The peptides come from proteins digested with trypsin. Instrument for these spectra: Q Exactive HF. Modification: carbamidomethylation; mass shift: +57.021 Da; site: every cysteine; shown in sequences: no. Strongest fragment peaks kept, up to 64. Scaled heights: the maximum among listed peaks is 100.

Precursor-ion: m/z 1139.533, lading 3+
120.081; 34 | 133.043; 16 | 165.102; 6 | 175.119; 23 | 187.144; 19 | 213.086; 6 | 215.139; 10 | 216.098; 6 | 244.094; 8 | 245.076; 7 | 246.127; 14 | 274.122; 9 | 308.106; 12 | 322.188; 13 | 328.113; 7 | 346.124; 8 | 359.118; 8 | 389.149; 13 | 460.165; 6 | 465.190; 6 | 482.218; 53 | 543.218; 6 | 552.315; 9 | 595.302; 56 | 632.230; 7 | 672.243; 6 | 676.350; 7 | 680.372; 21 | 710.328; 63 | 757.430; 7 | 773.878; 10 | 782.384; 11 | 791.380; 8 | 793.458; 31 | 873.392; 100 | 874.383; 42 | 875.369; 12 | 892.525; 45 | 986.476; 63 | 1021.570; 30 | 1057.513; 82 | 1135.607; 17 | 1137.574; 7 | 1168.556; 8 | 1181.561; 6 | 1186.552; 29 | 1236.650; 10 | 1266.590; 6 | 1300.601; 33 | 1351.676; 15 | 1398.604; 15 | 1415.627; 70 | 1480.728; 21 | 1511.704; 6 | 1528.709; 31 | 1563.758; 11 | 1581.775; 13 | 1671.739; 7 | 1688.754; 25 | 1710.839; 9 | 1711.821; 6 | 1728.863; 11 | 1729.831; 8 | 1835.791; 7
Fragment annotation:
175.12	y1 +R
322.19	y2 +F
482.22	y3 +C
595.30	y4 +I
710.33	y5 +D
873.39	y6 +Y
986.48	y7 +L
1057.51	y8 +A
1186.55	y9 +E
1300.60	y10 +N
1415.63	y11 +D
1528.71	y12 +I
1688.75	y13 +C
215.14	b2 +TL
552.32	b5 +SIH
680.37	b6 +Q
793.46	b7 +L
892.53	b8 +V
1021.57	b9 +E
1135.61	b10 +N
1236.65	b11 +T
1351.68	b12 +D
676.35	b12++
1480.73	b13 +E
1581.78	b14 +T
465.19	y3-NH3
1168.56	y9-H2O
1398.60	y11-NH3
1563.76	b14-H2O
782.38	b14-H2O++
1710.84	b15-H2O
1711.82	b15-NH3
187.14	a2
216.10	int. NT
244.09	int. EN
245.08	int. DE
246.13	int. CI-CO
274.12	int. CI
308.11	int. FC
328.11	int. TDE-H2O
346.12	int. TDE
359.12	int. DNE
389.15	int. CID
460.17	int. ENTD
120.08	imm(F)
133.04	imm(C(cam))
Proposed sequence: TLSIHQLVENTDETFCIDNEALYDICFR 0.99
Molecular formula: C148H226N38O51S2; Monoisotopic mass: 3415.5701 Da; Intensity explained: 87%; Backbone bonds with an ion: 24 of 27; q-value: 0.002; Observed mass: 3415.577 Da; Cleavage: one end was not made by the enzyme; Residues whose order the peaks leave open: T1-L2, S3-H5